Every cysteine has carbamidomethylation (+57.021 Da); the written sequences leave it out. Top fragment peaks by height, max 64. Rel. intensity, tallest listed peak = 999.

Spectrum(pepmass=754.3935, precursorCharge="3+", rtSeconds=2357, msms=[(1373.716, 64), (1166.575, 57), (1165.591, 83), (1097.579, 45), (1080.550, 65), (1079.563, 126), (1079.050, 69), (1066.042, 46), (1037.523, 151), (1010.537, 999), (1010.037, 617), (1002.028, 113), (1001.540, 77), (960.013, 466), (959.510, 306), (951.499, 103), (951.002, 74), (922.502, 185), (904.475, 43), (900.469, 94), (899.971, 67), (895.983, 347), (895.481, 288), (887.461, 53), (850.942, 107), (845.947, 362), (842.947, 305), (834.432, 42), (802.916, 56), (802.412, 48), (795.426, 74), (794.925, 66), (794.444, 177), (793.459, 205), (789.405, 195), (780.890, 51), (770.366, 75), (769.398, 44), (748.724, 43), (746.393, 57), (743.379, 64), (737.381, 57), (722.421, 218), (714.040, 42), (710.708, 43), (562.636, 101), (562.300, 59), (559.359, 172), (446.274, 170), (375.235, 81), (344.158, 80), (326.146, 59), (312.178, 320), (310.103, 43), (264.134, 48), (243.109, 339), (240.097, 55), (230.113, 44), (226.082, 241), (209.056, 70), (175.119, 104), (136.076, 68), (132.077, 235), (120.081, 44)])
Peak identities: 175.12 -> y(1) +R, 375.24 -> y(3) +SL, 446.27 -> y(4) +A, 559.36 -> y(5) +L, 722.42 -> y(6) +Y, 793.46 -> y(7) +A, 922.50 -> y(8) +E, 1037.52 -> y(9) +D, 1165.59 -> y(10) +Q, 789.41 -> y(13)++ +RQQ, 845.95 -> y(14)++ +L, 895.48 -> y(15)++ +V, 959.51 -> y(16)++ +Q, 1010.04 -> y(17)++ +T, 243.11 -> b(2) +NQ, 344.16 -> b(3) +T, 780.89 -> y(13)-NH3++, 951.00 -> y(16)-NH3++, 226.08 -> b(2)-NH3, 326.15 -> b(3)-H2O, 951.50 -> b(8)-NH3, 1079.56 -> b(9)-NH3, 748.72 -> precursor-NH3+++, 230.11 -> internal QT, 136.08 -> imm(Y), 895.98 -> y(15)++ M+1, 960.01 -> y(16)++ M+1, 1010.54 -> y(17)++ M+1
Top hit: NQTQVLRQQQDEAYLASLR (0.99)
Calculated mass: 2260.1560 Da | Explained intensity: 67% | Protein match: FAS-associated factor 2 (FAF2, Q96CS3) | Residues: 284-302 | Organism: Homo sapiens | Observed mass: 2260.159 Da

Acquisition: This sample is of Homo sapiens origin. Peptides were generated by digestion with trypsin. Precursors were fragmented using HCD.